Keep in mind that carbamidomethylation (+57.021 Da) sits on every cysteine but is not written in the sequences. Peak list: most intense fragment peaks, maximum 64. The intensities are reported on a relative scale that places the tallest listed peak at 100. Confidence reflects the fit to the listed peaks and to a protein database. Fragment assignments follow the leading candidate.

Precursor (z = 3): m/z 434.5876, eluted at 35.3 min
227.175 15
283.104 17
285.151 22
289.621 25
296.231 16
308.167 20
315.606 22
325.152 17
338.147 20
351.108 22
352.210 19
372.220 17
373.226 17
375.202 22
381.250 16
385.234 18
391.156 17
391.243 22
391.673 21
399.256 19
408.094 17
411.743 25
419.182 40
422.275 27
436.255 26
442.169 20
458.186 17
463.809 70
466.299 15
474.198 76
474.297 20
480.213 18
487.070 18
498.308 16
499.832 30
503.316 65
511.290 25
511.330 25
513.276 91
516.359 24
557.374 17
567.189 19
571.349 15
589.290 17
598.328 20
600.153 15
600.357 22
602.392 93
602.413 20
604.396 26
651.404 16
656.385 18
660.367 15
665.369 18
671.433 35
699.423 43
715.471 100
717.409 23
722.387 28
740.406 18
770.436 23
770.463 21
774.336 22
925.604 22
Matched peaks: 503.316 (y4), 602.392 (y5 +V), 715.471 (y6 +I), 925.604 (y8 +PL), 474.198 (b5), 372.220 (y3-H2O), 651.404 (internal-PLIVLD)
Match: SSMAPLIVLDKK (fairly confident)
Monoisotopic mass: 1300.7425 Da | Share of listed intensity explained: 23% | Bonds covered: 5 of 11 | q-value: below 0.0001

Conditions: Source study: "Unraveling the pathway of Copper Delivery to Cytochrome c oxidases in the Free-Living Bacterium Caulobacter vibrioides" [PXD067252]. Sample: Caulobacter vibrioides NA1000. Recorded for this sample: strain: NA1000; material: whole cells. Digestion: trypsin. Note that the instrument was timsTOF Pro.